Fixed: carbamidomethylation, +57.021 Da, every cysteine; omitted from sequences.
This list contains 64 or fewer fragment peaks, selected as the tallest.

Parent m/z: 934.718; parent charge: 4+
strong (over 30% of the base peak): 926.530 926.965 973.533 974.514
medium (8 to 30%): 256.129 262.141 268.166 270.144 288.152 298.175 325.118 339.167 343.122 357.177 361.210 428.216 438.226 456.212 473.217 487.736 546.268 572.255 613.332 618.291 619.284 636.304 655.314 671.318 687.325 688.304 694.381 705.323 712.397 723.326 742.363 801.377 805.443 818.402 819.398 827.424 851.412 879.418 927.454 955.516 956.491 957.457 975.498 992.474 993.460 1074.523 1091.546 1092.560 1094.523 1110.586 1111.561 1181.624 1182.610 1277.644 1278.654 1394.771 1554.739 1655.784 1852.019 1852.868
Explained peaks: y9 = 973.533, b5-17 = 456.212, y10 = 1110.586, y11 = 1181.624, b10-18 = 992.474, b6-17 = 619.284, b7-18 = 705.323, y10-18 = 1092.560, b4-17 = 343.122, internal PAT = 270.144, b11-18 = 1091.546, b10-17 = 993.460, internal PVTCNV = 671.318, internal PATNTK = 613.332, y7 = 805.443, y9-17 = 956.491, y2 = 262.141, b13-18 M+1 = 1278.654, b13-18 = 1277.644, b6 = 636.304, y9-18 = 955.516, b7 = 723.326, y3 = 361.210, b6-18 = 618.291, internal PVT = 298.175, b8-17 = 819.398, y14 = 1554.739, b8-18 = 818.402, internal PVTCN = 572.255
Best candidate: QSSGLYSLSSVVSVTSSSQPVTCNVAHPATNTKVDK, probability 90%
Elemental formula: C157H259N45O58S
Calculated monoisotopic mass: 3734.8421 Da
Bond coverage: 9 of 35
Order not fixed by the main ion series: Q1-Y6, L8-T22, C23-V25, P28-A29, T30-K33, D35-K36

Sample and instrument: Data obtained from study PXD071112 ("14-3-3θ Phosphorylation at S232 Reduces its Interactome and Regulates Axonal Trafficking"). Species sampled: Mus musculus. Sample details: material: cerebral cortex; genotype: 14-3-3θ S232A knock-in; sex: female; time: 3 months of age; extract: anti-14-3-3θ immunoprecipitation. Enzymatic digestion was performed using trypsin. Which instrument and fragmentation? LTQ Orbitrap Velos and HCD.